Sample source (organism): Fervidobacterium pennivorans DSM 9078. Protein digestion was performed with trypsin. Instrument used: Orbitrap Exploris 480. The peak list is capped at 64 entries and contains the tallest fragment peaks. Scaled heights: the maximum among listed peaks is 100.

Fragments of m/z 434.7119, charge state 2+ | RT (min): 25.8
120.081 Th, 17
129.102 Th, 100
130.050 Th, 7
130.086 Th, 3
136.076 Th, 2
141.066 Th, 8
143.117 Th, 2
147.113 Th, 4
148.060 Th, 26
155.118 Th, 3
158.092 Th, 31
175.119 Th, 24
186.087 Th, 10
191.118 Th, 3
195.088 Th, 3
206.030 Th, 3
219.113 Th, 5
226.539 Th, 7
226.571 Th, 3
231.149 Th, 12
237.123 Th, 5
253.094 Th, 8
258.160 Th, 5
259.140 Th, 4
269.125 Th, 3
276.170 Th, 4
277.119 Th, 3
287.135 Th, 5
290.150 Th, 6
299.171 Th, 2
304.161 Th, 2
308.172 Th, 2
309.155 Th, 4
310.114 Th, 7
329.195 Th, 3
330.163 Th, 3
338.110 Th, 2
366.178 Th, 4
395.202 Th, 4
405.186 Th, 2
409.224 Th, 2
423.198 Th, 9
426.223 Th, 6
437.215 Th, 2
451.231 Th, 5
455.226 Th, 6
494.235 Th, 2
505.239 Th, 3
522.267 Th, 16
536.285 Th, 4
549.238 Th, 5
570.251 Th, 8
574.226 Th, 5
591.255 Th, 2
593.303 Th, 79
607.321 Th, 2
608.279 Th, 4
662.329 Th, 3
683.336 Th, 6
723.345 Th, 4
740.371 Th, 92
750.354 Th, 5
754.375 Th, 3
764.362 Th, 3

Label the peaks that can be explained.
y1 +E 148.060, y4 +HGI 455.226, y5 +D 570.251, y6 +I 683.336, y7 +A 754.375, b2 +NA 186.087, b3 +I 299.171, b6 +DHG 608.279, y1-H2O 130.050, y4-H2O 437.215, y4-H2O++ 219.113, b6-NH3 591.255, a2 158.092

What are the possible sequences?
NAIDHGIE (99%)

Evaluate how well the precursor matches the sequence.
The error is +0.7 ppm relative to the theoretical m/z of 434.7116.

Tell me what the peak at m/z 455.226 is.
That peak, m/z 455.226, is y4: the last 4 residues (HGIE), charge 1+.

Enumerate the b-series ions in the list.
b2, b3 and b6.

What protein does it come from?
Chemotaxis protein CheA (Ferpe_0477, H9UAS3), residues 416 to 423.